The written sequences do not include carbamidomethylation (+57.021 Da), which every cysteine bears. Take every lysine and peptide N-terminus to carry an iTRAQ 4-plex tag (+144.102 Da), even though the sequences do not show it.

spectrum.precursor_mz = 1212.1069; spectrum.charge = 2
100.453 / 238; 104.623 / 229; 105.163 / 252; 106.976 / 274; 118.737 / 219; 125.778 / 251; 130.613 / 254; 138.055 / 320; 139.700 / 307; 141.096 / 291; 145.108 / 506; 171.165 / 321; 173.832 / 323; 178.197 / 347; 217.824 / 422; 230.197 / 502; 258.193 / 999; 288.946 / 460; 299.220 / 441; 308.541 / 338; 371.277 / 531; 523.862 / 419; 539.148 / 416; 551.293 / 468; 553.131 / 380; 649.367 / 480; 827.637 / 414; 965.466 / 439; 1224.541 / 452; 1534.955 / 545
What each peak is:
- 145.108: whole tag
- 230.197: a1
- 258.193: b1
- 371.277: b2
- 551.293: int(YDK)
- 649.367: b4
- 1224.541: y10
Peptide: LIYDKYDEMMGLLQSCR (good, 90%)
Molecular formula: C100[13C]6H171N25[15N]2O31S3
Calculated monoisotopic mass: 2422.1938 Da
Explained intensity: 33%
Cleavages seen: 4 of 16
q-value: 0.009

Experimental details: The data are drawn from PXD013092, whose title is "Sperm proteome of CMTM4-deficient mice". The sample is from Mus musculus. Experimental condition: material: sperm; itraq mix: Cmtm4 knockout and wild type. Enzyme used for proteolysis: trypsin. The mass spectrometer used for acquisition was Q Exactive.